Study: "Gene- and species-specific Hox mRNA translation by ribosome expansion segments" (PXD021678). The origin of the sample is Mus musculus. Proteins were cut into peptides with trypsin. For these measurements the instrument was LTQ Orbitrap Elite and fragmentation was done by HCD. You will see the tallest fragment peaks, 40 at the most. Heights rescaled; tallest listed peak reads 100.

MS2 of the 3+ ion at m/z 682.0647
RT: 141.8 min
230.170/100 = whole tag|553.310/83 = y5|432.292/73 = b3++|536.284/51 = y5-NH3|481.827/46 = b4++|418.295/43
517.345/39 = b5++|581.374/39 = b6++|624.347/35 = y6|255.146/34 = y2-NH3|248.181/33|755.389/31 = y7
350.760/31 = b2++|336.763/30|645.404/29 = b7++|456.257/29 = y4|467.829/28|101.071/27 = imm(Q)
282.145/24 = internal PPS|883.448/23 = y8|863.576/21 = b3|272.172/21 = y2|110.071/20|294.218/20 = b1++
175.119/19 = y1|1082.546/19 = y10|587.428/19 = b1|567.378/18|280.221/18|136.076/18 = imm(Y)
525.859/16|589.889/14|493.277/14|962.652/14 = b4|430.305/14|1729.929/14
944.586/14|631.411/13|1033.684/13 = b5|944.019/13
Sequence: [TMT6plex]-K[TMT6plex]LYVAQQMAPPSPR (near certain, 99%)
Modified residues: a TMT 6/10/11-plex tag on the N-terminus and a TMT 6/10/11-plex tag on K1 | Formula: C87[13C]8H156N22[15N]2O23S | Precursor mass error: +0.9 ppm | Bond coverage: 12 of 13 | Protein: RNA-binding motif, single-stranded-interacting protein 2 (Rbms2, Q8VC70) | Protein positions: 22-35 | Organism: Mus musculus | Neutral mass: 2043.172 Da